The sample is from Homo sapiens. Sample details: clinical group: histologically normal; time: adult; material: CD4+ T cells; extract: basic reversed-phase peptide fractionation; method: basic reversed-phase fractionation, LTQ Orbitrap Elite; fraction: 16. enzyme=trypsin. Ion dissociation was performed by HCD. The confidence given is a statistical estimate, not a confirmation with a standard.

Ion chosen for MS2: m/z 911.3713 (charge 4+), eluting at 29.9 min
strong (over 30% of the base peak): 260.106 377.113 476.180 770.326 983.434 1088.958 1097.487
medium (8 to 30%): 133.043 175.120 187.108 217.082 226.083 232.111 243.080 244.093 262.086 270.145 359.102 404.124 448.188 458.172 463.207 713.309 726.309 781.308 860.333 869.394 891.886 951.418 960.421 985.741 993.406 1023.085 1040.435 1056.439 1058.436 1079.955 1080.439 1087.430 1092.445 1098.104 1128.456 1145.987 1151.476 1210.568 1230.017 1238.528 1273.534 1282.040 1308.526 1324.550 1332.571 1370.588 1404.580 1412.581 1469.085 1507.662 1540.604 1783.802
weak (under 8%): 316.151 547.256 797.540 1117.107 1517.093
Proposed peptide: VC(+57.02)TDVNEC(+57.02)TSGQNPC(+57.02)HSSTHC(+57.02)LNNVGSYQC(+57.02)R as its M+1 isotope
Assignment confidence: leaning, 70%
Close rivals: VC(+57.02)TDVN(+0.98)EC(+57.02)TSGQNPC(+57.02)HSSTHC(+57.02)LNNVGSYQC(+57.02)R [doubtful, 20%]
Deamidation and a 13C precursor both add about 1 Da.
Organism: Homo sapiens | Neutral mass: 3641.456 Da (M+1 peak)
Assignments, assuming the first:
y1: 175.120
y3: 463.207
y3++: 232.111
y5: 713.309
y6: 770.326
y7: 869.394
y8: 983.434
y9: 1097.487
y10: 1210.568
y11: 1370.588
y12: 1507.662
y15++: 891.886
y16++: 960.421
y17++: 1040.435
y18++: 1088.958
y18+++: 726.309
y19++: 1145.987
y21++: 1238.528
y22++: 1282.040
y23++: 1332.571
y24++: 1412.581
y26+++: 1023.085
b2: 260.106
b4: 476.180
y9-NH3: 1080.439
y16-H2O++: 951.418
y18-H2O++: 1079.955
y21-NH3++: 1230.017
y22-NH3++: 1273.534
b4-H2O: 458.172
a4: 448.188
internal TD: 217.082
internal NE-H2O: 226.083
internal NE: 244.093
internal C(+57.02)T: 262.086
internal TDV: 316.151
internal C(+57.02)TD-H2O: 359.102
internal C(+57.02)TD: 377.113
internal NEC(+57.02): 404.124
Imm-C(cam): 133.043